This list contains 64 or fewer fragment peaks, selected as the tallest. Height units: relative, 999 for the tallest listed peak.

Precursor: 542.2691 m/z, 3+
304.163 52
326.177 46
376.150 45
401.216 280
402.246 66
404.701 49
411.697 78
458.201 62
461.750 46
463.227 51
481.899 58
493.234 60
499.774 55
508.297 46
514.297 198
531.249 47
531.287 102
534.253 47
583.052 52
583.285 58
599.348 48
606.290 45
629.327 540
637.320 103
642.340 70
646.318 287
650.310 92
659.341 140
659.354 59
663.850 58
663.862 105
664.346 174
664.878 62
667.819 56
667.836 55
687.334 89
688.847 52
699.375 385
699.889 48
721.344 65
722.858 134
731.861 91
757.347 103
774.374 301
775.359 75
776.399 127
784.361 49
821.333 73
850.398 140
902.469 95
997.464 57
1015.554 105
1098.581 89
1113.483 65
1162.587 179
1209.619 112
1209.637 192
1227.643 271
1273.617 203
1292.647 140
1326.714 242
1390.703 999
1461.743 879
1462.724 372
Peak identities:
402.246	y3 +QVR
531.287	y4 +E
659.341	y5 +Q
774.374	y6 +D
902.469	y7 +K
1015.554	y8 +L
1162.587	y9 +M[Oxidation]
646.318	y10++ +E
1390.703	y11 +V
1461.743	y12 +A
757.347	y6-NH3
1273.617	y10-H2O
637.320	y10-H2O++
687.334	y11-NH3++
722.858	y12-NH3++
Top hit: YAVEM[Oxidation]LKDQEQVR [secure, 99%]
PTMs: oxidation on M5 | Precursor mass error: -4.4 ppm | Intensity explained: 41% | Cleavages seen: 10 of 12 | From protein: Trigger factor (D1631_06480, A0A3M7LB21) | Species: Chryseobacterium nematophagum | Residues whose order the peaks leave open: Q11-R13

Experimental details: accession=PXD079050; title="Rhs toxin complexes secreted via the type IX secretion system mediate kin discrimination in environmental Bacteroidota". The sample was taken from Chryseobacterium nematophagum. Conditions of this sample: material: culture supernatant (secreted proteins); time: overnight culture; extract: TCA precipitation. For digestion, trypsin was used. MS used: timsTOF HT.